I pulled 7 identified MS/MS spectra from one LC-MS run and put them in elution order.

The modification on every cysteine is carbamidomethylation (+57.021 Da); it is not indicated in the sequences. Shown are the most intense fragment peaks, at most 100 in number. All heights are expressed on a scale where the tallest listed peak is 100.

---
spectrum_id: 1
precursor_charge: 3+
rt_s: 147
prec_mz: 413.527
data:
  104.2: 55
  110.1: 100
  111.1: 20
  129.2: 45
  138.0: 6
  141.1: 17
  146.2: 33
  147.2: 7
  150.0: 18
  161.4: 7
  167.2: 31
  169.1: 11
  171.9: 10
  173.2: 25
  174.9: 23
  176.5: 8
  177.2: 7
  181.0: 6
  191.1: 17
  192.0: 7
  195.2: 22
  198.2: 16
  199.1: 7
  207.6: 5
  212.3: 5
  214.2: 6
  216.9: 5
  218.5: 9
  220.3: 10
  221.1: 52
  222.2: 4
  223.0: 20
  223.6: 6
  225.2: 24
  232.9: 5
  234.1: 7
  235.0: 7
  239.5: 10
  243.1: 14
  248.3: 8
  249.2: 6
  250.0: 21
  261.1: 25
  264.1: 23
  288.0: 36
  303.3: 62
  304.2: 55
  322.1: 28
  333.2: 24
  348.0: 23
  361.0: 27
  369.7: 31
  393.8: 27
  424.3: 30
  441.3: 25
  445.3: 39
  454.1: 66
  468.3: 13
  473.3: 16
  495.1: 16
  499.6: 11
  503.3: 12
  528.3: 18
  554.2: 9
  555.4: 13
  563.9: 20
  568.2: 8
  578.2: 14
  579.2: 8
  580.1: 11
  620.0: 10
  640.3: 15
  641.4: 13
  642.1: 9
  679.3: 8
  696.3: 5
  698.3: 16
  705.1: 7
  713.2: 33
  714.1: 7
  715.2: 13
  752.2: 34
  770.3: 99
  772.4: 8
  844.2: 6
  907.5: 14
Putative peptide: MSLHGASGGHER
Estimated confidence: firm
Matched peaks: 110.1 imm H; 770.3 y(8); 454.1 y(9) 2+; 303.3 y(9) 3+; 104.2 imm M; 221.1 y(3) 2+; 713.2 y(7); 322.1 y(6) 2+; 441.3 y(3); 191.1 a(2); 907.5 y(9); 468.3 b(10) 2+; 555.4 y(5); 642.1 y(6); 554.2 y(11) 2+; 714.1 y(7) 13C; 696.3 y(7)-NH3

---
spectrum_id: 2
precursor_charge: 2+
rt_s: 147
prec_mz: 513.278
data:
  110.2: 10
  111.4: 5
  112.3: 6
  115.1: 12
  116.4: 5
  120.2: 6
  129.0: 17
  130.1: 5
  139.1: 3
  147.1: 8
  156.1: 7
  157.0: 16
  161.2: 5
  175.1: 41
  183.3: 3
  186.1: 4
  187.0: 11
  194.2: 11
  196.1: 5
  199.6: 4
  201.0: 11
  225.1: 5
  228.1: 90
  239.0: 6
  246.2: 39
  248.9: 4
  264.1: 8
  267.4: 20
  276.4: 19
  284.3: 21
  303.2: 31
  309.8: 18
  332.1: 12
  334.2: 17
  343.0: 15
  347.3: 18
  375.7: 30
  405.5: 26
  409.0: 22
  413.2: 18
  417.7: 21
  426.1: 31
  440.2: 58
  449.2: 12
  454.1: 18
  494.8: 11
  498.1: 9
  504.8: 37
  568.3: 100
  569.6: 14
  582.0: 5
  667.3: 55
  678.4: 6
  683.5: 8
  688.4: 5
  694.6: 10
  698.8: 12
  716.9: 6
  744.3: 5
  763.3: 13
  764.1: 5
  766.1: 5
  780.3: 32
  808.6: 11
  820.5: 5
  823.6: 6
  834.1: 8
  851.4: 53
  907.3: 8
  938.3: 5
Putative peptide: SSALVQHQR
Estimated confidence: firm
Matched peaks: 568.3 y(4); 228.1 b(3)-H2O; 440.2 y(3); 667.3 y(5); 851.4 y(7) or b(8); 175.1 y(1) or b(2); 246.2 b(3); 780.3 y(6); 426.1 y(7) 2+ or b(8) 2+; 303.2 y(2); 334.2 y(5) 2+; 157.0 b(2)-H2O or y(1)-H2O; 763.3 y(6)-NH3; 110.2 imm H; 147.1 a(2); 764.1 y(6)-NH3 13C

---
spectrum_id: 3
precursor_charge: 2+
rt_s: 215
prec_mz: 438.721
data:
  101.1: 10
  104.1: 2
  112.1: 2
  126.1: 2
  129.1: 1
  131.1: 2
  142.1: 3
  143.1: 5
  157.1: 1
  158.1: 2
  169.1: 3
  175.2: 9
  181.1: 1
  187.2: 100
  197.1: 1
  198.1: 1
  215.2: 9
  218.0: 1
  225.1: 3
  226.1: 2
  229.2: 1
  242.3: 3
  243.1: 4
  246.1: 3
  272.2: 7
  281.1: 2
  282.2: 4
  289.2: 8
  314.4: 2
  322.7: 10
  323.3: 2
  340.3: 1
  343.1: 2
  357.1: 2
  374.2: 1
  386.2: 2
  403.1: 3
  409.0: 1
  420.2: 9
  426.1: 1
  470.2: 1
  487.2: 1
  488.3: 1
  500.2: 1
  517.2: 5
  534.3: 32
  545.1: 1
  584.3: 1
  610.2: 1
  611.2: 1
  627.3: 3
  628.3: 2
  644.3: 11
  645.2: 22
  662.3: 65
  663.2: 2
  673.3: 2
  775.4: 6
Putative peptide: TLQNMNR
Estimated confidence: firm
Matched peaks: 187.2 a(2); 662.3 y(5); 534.3 y(4); 645.2 y(5)-NH3; 644.3 y(5)-H2O; 175.2 y(1); 215.2 b(2); 420.2 y(3); 289.2 y(2); 272.2 y(2)-NH3; 775.4 y(6); 517.2 y(4)-NH3; 403.1 y(3)-NH3; 663.2 y(5) 13C

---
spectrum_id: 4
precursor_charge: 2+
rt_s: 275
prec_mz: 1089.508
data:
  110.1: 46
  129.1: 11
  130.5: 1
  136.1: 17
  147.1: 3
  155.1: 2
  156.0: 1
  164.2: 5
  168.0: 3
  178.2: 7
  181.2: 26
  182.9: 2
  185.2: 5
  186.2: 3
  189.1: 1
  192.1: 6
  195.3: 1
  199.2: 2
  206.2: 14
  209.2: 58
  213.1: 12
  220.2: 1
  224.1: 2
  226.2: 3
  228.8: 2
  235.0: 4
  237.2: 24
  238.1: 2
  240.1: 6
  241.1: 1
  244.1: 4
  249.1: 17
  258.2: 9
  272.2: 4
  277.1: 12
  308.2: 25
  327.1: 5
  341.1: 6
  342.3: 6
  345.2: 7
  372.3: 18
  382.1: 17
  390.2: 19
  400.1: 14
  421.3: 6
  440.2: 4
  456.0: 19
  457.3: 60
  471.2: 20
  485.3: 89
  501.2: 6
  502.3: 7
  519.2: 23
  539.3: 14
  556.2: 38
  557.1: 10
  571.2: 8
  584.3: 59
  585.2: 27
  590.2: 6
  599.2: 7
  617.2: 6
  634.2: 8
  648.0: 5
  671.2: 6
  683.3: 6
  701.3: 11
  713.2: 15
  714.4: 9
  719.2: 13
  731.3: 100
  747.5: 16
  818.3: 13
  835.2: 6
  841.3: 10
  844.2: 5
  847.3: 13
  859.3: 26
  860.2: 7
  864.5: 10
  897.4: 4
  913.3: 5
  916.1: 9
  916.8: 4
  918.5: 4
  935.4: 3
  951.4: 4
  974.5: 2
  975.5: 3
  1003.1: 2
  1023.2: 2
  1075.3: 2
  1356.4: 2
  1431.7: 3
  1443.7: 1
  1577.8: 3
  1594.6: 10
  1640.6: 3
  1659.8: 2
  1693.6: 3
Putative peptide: LYAHVYGNGQSEKPDENEK
Estimated confidence: firm
Matched peaks: 731.3 y(6); 485.3 b(4); 457.3 a(4); 584.3 b(5); 110.1 imm H; 585.2 b(5) 13C; 859.3 y(7); 519.2 y(4); 390.2 y(3); 136.1 imm Y; 249.1 a(2); 747.5 b(6); 713.2 y(6)-H2O; 847.3 y(15) 2+; 277.1 b(2); 129.1 y(1)-H2O; 1594.6 y(14); 841.3 y(7)-H2O; 714.4 y(6)-H2O 13C; 916.1 y(16) 2+; 258.2 y(2)-H2O; 634.2 y(5); 860.2 y(7) 13C; 502.3 y(4)-NH3; 501.2 y(4)-H2O; 617.2 y(5)-NH3; 951.4 y(17) 2+; 918.5 b(8); 975.5 b(9); 1693.6 y(15); 147.1 y(1); 1431.7 y(13); 1659.8 b(15)

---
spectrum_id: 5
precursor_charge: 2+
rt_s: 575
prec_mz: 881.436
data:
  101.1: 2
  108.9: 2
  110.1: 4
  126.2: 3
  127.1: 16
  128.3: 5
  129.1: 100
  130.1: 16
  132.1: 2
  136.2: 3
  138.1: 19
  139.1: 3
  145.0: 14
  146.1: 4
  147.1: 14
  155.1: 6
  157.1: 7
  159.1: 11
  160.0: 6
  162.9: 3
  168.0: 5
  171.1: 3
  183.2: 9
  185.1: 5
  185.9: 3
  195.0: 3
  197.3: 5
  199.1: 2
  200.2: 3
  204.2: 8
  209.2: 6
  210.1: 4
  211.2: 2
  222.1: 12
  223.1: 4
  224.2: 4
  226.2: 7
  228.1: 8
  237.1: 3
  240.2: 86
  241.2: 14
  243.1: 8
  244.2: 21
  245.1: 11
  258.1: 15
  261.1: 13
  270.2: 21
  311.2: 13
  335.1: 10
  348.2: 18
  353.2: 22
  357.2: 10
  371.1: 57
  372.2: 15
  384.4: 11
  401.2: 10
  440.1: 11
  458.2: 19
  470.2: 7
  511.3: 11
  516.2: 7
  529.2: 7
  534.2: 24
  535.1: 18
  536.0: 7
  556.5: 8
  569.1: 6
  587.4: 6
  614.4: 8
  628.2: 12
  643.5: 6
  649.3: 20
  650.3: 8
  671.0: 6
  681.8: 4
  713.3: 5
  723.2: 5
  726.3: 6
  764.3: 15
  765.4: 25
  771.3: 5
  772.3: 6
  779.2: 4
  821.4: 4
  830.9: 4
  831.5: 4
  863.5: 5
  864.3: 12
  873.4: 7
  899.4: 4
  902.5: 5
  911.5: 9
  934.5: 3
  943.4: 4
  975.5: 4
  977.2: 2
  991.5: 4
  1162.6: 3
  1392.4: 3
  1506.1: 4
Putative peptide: EKISALEQVDDWSNK
Estimated confidence: firm
Matched peaks: 129.1 y(1)-H2O; 240.2 b(2)-H2O; 371.1 b(3); 534.2 y(4); 353.2 b(3)-H2O; 244.2 y(2)-NH3; 649.3 y(5); 458.2 b(4); 348.2 y(3); 258.1 b(2); 764.3 y(6); 372.2 b(3) 13C; 147.1 y(1); 261.1 y(2); 511.3 b(5)-H2O; 159.1 imm W; 440.1 b(4)-H2O; 650.3 y(5) 13C; 614.4 a(6); 243.1 y(2)-H2O; 516.2 y(4)-H2O; 529.2 b(5); 863.5 y(7); 771.3 b(7); 991.5 y(8); 899.4 b(8)

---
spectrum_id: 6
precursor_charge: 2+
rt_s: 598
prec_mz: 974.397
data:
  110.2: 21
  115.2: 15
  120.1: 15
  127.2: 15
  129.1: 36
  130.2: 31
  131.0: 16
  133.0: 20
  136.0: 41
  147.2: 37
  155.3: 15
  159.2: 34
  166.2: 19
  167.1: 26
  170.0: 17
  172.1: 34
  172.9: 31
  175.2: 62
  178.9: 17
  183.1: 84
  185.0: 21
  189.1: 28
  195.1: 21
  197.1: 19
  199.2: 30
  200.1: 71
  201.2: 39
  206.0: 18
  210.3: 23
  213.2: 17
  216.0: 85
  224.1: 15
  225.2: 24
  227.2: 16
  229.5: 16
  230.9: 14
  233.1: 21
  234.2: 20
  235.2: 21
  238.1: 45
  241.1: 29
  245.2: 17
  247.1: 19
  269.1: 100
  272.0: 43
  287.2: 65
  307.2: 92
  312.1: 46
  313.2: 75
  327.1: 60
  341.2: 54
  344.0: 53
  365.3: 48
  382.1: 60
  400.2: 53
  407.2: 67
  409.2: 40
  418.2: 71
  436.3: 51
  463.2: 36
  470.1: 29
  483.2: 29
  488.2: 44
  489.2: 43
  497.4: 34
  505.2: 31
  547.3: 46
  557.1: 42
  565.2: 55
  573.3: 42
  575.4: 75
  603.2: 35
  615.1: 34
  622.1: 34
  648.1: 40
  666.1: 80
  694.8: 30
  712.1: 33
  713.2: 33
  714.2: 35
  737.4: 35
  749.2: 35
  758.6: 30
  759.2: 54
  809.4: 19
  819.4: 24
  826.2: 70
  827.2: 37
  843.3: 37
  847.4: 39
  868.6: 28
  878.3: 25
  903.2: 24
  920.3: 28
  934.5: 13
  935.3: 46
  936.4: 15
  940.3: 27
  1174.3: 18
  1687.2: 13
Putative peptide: AQSAGMDLFSNCTEECK
Estimated confidence: firm
Matched peaks: 269.1 b(3)-H2O; 307.2 y(2); 183.1 b(2)-NH3; 666.1 y(5); 200.1 b(2); 826.2 y(6); 287.2 b(3); 565.2 y(4); 341.2 b(4)-NH3; 436.3 y(3); 147.2 y(1); 827.2 y(6) 13C; 129.1 y(1)-H2O; 172.1 a(2); 940.3 y(7); 1174.3 y(9); 120.1 imm F

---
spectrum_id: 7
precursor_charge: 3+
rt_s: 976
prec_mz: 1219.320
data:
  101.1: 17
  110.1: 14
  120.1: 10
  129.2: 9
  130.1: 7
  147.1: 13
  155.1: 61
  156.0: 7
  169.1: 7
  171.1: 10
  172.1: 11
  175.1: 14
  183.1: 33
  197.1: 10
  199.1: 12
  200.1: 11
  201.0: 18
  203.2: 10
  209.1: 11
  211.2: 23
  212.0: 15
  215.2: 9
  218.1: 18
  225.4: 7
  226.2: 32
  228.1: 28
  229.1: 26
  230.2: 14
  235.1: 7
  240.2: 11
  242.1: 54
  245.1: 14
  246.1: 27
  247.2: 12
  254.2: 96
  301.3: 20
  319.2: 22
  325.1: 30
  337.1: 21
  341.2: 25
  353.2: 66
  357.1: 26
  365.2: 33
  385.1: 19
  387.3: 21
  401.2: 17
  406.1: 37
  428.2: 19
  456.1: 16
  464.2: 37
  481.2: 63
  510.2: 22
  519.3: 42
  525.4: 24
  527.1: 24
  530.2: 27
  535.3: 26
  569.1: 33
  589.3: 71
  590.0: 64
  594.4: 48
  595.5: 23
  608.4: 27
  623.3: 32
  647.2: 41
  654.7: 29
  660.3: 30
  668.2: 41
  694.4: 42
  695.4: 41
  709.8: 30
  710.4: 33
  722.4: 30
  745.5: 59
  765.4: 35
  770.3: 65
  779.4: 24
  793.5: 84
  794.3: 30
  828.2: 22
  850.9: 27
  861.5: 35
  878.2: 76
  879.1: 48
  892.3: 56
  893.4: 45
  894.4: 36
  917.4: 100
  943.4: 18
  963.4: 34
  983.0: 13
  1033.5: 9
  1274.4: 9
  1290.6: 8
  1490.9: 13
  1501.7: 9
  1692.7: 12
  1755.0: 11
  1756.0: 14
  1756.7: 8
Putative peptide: IGGQGSGHVVAVDLQAMAPLPGVVQIQGDITQLSTAK
Estimated confidence: firm
Matched peaks: 793.5 b(9); 589.3 b(13) 2+; 745.5 b(16) 2+; 892.3 b(10); 519.3 y(5); 694.4 b(8); 647.2 y(6); 406.1 y(4); 861.5 y(8); 963.4 b(11); 709.8 b(15) 2+; 794.3 b(9) 13C; 228.1 b(3); 319.2 y(3); 385.1 a(5); 201.0 y(2)-NH3; 218.1 y(2); 110.1 imm H; 983.0 y(19) 2+; 147.1 y(1); 1755.0 y(17); 171.1 b(2); 1501.7 y(14); 1033.5 y(10); 1290.6 b(14)

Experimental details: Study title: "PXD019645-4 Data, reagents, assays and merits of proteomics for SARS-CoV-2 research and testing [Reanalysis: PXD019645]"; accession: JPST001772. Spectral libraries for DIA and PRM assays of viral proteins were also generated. The protease used was trypsin. Instrument for these spectra: Orbitrap Fusion Lumos. Fragment masses are of low resolution, good to about 0.5 m/z.